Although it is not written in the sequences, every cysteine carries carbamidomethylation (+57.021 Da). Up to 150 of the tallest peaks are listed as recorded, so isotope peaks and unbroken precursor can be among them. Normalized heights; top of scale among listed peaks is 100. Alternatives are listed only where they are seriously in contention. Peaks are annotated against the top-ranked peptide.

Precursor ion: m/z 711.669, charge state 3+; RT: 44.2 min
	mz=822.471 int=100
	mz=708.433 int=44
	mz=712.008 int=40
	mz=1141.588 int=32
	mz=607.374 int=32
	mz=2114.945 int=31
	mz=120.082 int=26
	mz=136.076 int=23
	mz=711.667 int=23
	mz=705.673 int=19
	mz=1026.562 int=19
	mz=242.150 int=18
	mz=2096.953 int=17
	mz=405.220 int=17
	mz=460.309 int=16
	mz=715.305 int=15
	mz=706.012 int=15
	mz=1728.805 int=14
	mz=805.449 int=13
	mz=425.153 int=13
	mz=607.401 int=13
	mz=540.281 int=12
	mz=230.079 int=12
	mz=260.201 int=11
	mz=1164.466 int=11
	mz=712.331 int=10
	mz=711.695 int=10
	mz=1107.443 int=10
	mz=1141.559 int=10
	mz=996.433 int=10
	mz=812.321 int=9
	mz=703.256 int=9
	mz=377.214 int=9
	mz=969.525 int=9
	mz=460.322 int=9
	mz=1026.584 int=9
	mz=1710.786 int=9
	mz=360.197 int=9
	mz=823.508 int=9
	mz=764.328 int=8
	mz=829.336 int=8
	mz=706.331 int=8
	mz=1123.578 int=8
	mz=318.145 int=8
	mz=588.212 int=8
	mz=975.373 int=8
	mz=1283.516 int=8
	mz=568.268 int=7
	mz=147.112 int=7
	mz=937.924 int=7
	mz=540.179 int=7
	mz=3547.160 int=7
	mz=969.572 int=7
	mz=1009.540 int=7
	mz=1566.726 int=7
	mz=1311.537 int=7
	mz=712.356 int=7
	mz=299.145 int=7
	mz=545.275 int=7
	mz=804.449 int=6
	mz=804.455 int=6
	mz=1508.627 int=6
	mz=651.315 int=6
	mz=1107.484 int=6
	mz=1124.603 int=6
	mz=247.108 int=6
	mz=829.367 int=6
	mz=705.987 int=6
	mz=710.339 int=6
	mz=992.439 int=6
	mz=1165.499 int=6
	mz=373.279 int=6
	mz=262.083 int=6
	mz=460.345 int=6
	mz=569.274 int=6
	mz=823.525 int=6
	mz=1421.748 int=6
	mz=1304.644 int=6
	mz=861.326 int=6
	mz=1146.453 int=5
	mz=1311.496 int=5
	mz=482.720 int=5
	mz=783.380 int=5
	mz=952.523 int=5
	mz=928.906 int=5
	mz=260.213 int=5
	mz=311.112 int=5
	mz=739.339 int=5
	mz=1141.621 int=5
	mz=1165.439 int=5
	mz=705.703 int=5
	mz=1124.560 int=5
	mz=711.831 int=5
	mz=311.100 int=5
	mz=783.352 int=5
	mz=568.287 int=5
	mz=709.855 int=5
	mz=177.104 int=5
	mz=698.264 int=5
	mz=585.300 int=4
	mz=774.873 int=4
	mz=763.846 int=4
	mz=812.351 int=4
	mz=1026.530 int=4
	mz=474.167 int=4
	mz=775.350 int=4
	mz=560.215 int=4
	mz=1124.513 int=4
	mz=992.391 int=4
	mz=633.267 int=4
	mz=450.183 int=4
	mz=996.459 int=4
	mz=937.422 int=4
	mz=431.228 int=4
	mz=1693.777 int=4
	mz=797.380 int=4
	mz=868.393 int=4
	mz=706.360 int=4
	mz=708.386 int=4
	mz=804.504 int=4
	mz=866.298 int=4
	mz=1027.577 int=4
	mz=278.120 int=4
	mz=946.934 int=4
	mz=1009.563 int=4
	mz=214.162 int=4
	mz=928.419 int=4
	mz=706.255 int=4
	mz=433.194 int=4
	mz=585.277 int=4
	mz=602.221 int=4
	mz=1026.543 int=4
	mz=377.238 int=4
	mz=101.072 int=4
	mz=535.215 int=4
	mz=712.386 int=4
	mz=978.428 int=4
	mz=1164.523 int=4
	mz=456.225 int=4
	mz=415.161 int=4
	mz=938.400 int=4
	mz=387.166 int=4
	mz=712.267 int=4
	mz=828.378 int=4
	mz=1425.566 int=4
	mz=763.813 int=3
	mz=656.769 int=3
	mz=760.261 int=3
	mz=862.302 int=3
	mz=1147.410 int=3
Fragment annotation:
147.11  y1
260.20  y2
373.28  y3
460.31  y4
607.37  y5
708.43  y6
822.47  y7
969.53  y8
1026.56  y9
1141.59  y10
1304.64  y11
709.86  y12(2+)
783.38  y13(2+)
1728.81  y14
242.15  b3
405.22  b4
568.27  b5
715.31  b6
829.37  b7
1107.44  b9
1164.47  b10
1311.54  b11
1425.57  b12
804.46  y7-H2O
805.45  y7-NH3
952.52  y8-NH3
1009.54  y9-NH3
1123.58  y10-H2O
1124.56  y10-NH3
1710.79  y14-H2O
937.42  y15-H2O(2+)
937.92  y15-NH3(2+)
651.32  b6-CH4SO
812.32  b7-NH3
928.42  b8-CH4SO
975.37  b8-NH3
1146.45  b10-H2O
1508.63  b13-H2O
101.07  a2
540.28  a5
705.67  parent-H2O(3+)
705.99  parent-NH3(3+)
711.67  parent(3+)
474.17  internal YYM[Oxidation]
540.18  internal M[Oxidation]NYD
588.21  internal YYM[Oxidation]N
120.08  imm. F
136.08  imm. Y
706.01  parent-H2O(3+) M+1
712.01  parent(3+) M+1
Candidate: AGIYYM[Oxidation]NYDGFNTFSILK (confidence 99%)
Molecular formula: C100H141N21O29S
Theoretical neutral mass: 2131.9925 Da
Matched intensity: 54%
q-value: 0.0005
Protein match: Major urinary protein 3 (Mup3, P04939)
Organism: Mus musculus

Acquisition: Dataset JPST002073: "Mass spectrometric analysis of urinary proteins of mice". Taxon: Mus musculus. The study identifies urinary proteins that rise when proximal tubular endocytic uptake via megalin is lost. Urine from conditional megalin knockout mice was compared with control mice, and urine from cilastatin-treated C57BL/6J mice with vehicle-treated mice, with four mice per group and two injections per sample. Recorded for this sample: material: urine. Digestion protease: trypsin. Spectra from TripleTOF 5600.